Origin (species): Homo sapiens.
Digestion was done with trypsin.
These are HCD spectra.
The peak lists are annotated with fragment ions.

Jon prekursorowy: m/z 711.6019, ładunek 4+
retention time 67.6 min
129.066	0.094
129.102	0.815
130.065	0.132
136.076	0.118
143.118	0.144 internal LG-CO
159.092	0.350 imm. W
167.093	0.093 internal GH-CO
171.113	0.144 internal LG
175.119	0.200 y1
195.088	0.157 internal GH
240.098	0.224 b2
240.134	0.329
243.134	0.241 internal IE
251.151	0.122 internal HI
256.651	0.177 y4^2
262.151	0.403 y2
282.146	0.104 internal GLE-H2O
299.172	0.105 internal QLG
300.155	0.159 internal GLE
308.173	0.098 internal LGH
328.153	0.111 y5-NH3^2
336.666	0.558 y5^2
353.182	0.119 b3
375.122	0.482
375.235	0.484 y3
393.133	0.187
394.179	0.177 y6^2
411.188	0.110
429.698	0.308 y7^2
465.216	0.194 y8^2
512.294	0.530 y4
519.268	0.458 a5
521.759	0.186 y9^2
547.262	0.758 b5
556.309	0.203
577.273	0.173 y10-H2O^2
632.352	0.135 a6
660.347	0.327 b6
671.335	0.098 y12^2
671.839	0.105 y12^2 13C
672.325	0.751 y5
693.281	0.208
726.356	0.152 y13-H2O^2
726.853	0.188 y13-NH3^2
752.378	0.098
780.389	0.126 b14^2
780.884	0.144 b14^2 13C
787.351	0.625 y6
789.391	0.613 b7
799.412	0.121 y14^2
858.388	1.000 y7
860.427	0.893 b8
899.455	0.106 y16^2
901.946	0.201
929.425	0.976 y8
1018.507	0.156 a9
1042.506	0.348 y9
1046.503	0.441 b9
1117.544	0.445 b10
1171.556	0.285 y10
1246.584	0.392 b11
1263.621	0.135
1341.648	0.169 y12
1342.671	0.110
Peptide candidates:
#1 (-17.03)-QQLGHIEAWAEKQGLELAADC(+57.02)HLSR (prob. 99%)
Share of listed intensity explained: 83%
Protein: Afadin (AFDN, P55196)
Location: 821-845
Species: Homo sapiens
Observed mass: 2842.378 Da
Order not shown by the fragments: Q1-Q2, G4-H5, K12-Q13